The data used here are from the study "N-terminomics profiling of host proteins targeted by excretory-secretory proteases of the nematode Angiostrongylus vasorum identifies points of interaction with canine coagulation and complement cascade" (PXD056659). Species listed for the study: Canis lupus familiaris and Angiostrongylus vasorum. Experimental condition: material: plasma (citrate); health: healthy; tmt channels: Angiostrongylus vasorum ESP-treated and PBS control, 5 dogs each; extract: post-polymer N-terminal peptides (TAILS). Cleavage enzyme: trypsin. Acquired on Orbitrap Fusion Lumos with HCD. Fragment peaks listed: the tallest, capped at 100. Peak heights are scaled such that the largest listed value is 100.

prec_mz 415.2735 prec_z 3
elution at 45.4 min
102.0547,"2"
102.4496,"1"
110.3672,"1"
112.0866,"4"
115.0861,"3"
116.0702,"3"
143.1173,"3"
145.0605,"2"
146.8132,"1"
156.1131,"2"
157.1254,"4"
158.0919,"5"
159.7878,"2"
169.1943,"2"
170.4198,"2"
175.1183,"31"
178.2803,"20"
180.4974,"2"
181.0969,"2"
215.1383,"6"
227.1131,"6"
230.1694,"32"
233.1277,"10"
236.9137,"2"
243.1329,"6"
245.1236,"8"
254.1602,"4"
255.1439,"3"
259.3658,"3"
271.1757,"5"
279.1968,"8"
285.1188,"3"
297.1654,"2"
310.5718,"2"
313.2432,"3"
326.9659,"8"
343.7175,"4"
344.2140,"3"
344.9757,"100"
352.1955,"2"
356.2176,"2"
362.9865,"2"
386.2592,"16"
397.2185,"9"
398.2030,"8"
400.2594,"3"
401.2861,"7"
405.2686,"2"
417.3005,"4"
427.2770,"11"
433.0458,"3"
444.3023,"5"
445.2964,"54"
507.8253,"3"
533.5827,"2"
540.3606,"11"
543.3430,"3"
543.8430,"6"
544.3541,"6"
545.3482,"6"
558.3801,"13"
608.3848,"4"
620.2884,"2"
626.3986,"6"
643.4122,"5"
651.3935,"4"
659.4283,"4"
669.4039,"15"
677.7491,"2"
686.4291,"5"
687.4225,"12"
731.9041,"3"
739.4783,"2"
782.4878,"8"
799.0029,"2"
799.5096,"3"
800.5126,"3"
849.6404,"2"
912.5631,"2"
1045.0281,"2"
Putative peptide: SK[TMT6plex]IEILRR (0.95)
Modified residues: a TMT 6/10/11-plex tag on K2
Molecular formula: C52[13C]4H103N16[15N]O14
Calculated monoisotopic mass: 1242.7975 Da
Precursor error: +0.9 ppm
Share of listed intensity explained: 40%
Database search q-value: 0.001
Source protein: Fibrinogen alpha chain (FGA, A0A8I3NBI4)
Neutral mass: 1242.799 Da
Order not fixed by the main ion series: L6-R7
Ions assigned: {"102.0547": "Imm-E", "112.0866": "Imm-R-NH3", "158.0919": "y1-NH3", "175.1183": "y1", "230.1694": "intact tag", "279.1968": "y4++", "343.7175": "y5++", "344.2140": "b4++", "356.2176": "internal IEI", "386.2592": "y7+++", "400.2594": "y6++", "417.3005": "a2", "427.2770": "y3-NH3", "444.3023": "y3", "445.2964": "b2", "558.3801": "b3", "659.4283": "a4", "686.4291": "y5", "687.4225": "b4", "782.4878": "b5-H2O", "799.5096": "y6", "800.5126": "b5"}